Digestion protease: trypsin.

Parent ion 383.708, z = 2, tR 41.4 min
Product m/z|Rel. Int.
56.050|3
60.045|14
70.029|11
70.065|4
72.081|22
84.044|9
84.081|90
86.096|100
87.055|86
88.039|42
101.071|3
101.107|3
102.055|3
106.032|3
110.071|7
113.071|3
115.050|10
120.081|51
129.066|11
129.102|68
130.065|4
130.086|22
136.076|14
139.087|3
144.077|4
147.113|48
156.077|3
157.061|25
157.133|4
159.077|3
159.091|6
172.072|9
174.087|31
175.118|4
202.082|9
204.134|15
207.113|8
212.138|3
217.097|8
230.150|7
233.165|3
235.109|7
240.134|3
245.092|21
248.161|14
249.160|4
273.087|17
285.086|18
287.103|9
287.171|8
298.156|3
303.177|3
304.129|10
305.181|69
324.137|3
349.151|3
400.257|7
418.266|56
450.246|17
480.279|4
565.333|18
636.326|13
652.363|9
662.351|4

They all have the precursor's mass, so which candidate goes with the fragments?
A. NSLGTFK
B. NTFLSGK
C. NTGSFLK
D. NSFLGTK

Option D, NSFLGTK.

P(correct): 0.99
Fragment assignments: L/I immonium 86.096, K-NH3 immonium 84.081, a1 87.055, y3 305.181, y1-H2O 129.102, y4 418.266, F immonium 120.081, y1 147.113, a2 174.087, y1-NH3 130.086, y5 565.333, y2 248.161, S immonium 60.045, b2 202.082, y6 652.363, int(SF-H2O) 217.097, y3-H2O 287.171, int(SF-CO) 207.113, int(SF) 235.109, y2-H2O 230.150, y4-H2O 400.257, int(GT) 159.077, b3 349.151, K immonium 101.107